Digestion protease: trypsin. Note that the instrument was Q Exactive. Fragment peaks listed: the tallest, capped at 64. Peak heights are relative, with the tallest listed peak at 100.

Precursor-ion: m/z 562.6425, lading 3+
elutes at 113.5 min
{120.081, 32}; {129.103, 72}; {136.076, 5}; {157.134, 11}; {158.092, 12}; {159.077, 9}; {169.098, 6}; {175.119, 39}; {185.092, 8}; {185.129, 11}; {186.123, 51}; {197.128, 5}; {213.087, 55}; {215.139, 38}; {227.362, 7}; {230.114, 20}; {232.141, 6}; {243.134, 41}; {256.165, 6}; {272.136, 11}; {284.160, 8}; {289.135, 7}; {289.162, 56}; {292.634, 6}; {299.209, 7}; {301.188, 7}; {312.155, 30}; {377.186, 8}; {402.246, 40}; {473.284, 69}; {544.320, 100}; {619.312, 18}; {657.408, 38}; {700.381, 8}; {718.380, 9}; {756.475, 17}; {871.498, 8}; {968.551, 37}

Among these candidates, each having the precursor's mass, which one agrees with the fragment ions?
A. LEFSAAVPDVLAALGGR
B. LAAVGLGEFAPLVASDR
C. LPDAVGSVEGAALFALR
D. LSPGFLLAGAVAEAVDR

A.

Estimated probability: 90%
Fragment assignments: {"120.081": "imm. F", "157.134": "int. LA-CO", "158.092": "y1-NH3", "159.077": "int. SA", "175.119": "y1", "185.092": "int. PD-CO", "185.129": "int. LA", "197.128": "int. VP", "213.087": "int. PD", "215.139": "a2", "230.114": "int. SAA", "232.141": "y2", "243.134": "b2", "256.165": "int. LAA", "272.136": "y3-NH3", "289.162": "y3", "312.155": "int. VPD", "402.246": "y4", "473.284": "y5", "544.320": "y6", "619.312": "b6", "657.408": "y7", "718.380": "b7", "756.475": "y8", "871.498": "y9", "968.551": "y10"}